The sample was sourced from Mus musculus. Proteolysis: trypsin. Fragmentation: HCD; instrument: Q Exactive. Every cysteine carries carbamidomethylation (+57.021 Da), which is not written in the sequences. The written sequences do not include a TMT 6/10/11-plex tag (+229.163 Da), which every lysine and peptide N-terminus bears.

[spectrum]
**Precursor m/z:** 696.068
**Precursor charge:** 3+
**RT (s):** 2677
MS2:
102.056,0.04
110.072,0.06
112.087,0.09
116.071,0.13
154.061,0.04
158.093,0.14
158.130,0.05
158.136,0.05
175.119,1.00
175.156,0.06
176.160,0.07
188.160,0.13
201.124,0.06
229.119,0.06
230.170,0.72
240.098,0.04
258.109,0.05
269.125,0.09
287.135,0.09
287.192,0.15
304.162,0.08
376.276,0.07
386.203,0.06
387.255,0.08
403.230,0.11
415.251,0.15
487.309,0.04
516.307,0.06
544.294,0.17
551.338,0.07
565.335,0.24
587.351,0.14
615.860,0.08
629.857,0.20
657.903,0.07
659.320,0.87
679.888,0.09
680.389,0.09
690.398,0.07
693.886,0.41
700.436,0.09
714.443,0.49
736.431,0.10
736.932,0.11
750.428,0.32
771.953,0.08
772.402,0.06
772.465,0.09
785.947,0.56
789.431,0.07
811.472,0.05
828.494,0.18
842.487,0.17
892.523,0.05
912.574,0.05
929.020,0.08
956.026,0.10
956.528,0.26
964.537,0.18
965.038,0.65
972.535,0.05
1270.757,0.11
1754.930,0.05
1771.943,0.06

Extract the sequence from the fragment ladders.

The precursor at m/z 696.068, charge 3+, has a neutral mass of 2085.182 Da.

The y series is read from the C-terminus and starts from water plus a proton (19.018):
y1 175.119: +156.101 = R
y2 304.162: +129.043 = E
y3 403.230: +99.068 = V
y5 587.351: +184.121 = tentatively A + L/I, order unknown
y6 700.436: +113.085 = L/I
y7 828.494: +128.058 = Q
Taking the last y ion from MH+ leaves 1257.70 = an open gap

b ions, from the N-terminus, starting at a proton (1.007):
b1 287.192: +286.185 = G with the terminal +229.16
b2 415.251: +128.059 = Q
b3 544.294: +129.043 = E
b4 659.320: +115.026 = D
b5 772.402: +113.082 = L/I

Joining the ladders at b 772.402 and y 828.494: 486.30 = tentatively E + K(+229.16), order unknown

What the steps support is GQEDL[gap 486.30]QL[gap 184.121]VER; they leave the rest open. L is written for L/I.

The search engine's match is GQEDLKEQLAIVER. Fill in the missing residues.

K[TMT6plex]E accounts for the 486.30 gap (calc. 486.300).
AI accounts for the 184.121 gap (calc. 184.121).
Total: 2085.184 Da calculated, 2085.182 Da from the precursor.

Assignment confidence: confident
Identified fragments: 102.056 Imm-E; 112.087 Imm-R-NH3; 158.093 y1-NH3; 175.119 y1; 201.124 int DL-CO; 229.119 int DL; 230.170 intact tag; 240.098 int QE-H2O; 258.109 int QE; 287.135 y2-NH3; 287.192 b1; 304.162 y2; 386.203 y3-NH3; 387.255 a2; 403.230 y3; 415.251 b2; 487.309 int KE; 544.294 b3; 565.335 b6++; 587.351 y5; 629.857 b7++; 657.903 y9++; 659.320 b4; 690.398 precursor-NH3+++; 693.886 b8++; 700.436 y6; 714.443 y10++; 750.428 b9++; 771.953 y11++; 772.402 b5; 785.947 b10++; 811.472 y7-NH3; 828.494 y7; 842.487 b11++